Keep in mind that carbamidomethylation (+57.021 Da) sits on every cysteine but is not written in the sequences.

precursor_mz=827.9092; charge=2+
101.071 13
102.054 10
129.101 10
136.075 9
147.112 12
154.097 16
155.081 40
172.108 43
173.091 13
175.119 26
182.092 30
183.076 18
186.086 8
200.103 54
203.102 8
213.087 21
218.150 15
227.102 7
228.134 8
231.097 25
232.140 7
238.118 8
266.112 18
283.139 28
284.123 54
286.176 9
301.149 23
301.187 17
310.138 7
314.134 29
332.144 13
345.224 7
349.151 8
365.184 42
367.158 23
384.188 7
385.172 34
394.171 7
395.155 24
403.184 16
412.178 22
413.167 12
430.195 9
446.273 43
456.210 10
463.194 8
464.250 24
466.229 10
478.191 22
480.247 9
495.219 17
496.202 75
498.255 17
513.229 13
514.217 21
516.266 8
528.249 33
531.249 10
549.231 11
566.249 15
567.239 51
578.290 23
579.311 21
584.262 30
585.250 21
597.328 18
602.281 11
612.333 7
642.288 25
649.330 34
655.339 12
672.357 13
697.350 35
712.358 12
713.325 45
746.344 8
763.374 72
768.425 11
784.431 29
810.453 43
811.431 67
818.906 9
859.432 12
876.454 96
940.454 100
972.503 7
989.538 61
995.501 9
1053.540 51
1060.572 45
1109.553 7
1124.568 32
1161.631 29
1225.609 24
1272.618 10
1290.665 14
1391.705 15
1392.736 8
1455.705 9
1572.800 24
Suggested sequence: QATETAILNANYM[Oxidation]AK [99%]
Precursor mass error: +0.4 ppm | Share of listed intensity explained: 70% | Cleavages seen: 12 of 14 | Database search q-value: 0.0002 | Neutral mass: 1653.804 Da | Residues whose order the peaks leave open: Q1-A2, L8-N9
Peak labels: {"940.454": "y8", "876.454": "y8-CH4SO", "763.374": "y7-CH4SO", "811.431": "b8-NH3", "989.538": "y9-CH4SO", "200.103": "b2", "284.123": "b3-NH3", "1053.540": "y9", "713.325": "y6", "1060.572": "y10-CH4SO", "172.108": "a2", "365.184": "y3", "155.081": "int AT-H2O", "697.350": "b7-H2O", "649.330": "y6-CH4SO", "528.249": "y4", "1124.568": "y10", "182.092": "b2-H2O", "584.262": "b6-H2O", "1161.631": "y11-CH4SO", "314.134": "int TET-H2O", "283.139": "b3-H2O", "231.097": "int TE", "642.288": "y5", "464.250": "y4-CH4SO", "1225.609": "y11", "578.290": "y5-CH4SO", "301.149": "b3", "412.178": "b4-H2O", "514.217": "b5-NH3", "213.087": "int TE-H2O", "585.250": "b6-NH3", "183.076": "b2-NH3", "301.187": "y3-CH4SO", "403.184": "int ATET", "218.150": "y2", "1391.705": "y13-CH4SO", "1290.665": "y12-CH4SO", "101.071": "a1", "513.229": "b5-H2O", "173.091": "int AT", "332.144": "int TET", "147.112": "y1", "413.167": "b4-NH3", "602.281": "b6", "102.054": "immonium E", "531.249": "b5", "129.101": "y1-H2O", "1272.618": "b12-H2O", "1455.705": "y13", "995.501": "b10-H2O", "818.906": "precursor-H2O^2", "286.176": "int TAI", "136.075": "immonium Y", "430.195": "b4", "186.086": "int NA", "349.151": "int ANY", "463.194": "int NANY", "228.134": "int LN", "203.102": "int TE-CO", "1109.553": "b11-H2O"}

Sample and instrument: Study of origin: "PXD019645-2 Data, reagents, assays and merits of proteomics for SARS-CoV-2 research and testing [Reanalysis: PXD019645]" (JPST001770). Enzyme used for proteolysis: trypsin. The mass spectrometer used for acquisition was Orbitrap Fusion Lumos.